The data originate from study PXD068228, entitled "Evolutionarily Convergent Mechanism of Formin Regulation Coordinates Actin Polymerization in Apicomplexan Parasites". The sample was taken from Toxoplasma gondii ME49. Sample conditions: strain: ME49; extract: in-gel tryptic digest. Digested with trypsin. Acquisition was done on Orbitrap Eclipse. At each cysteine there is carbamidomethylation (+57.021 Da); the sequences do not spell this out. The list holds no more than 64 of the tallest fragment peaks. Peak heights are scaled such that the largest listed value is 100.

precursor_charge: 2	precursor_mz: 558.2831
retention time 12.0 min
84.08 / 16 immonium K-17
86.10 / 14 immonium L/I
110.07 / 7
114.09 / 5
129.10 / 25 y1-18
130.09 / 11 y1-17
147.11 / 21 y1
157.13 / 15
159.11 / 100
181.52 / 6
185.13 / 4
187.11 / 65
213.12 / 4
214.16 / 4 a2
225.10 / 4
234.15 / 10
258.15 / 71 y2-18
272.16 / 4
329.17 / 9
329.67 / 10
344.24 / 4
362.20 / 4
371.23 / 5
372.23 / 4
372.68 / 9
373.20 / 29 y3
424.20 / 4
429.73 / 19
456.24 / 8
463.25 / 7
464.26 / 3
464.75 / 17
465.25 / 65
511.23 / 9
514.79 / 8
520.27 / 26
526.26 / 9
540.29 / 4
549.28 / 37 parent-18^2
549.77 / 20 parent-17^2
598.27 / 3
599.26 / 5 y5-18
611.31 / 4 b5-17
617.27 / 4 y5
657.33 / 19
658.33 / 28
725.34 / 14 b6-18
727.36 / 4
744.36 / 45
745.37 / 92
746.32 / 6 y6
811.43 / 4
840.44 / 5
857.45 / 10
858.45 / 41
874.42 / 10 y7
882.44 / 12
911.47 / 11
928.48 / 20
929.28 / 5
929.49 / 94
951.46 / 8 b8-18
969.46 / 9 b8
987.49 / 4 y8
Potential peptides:
#1 QLKEEDPEK	0.99
Chemical formula: C47H78N12O19
Explained intensity: 27%
Bonds covered: 6 of 8
From protein: Ribosomal protein RPL5 (RPL5, A0A125YYH8)
Location: 213-221
Measured neutral mass: 1114.552 Da
Order not shown by the fragments: E5-D6, P7-E8
Further peaks fit a co-eluting peptide: SVAISHGTGASK [z=2] - b2 187.11, y2 234.15, y4 362.20, b4 371.23, y5 463.25, y6 520.27, y7 657.33, y8 744.36, y9 857.45, y10 928.48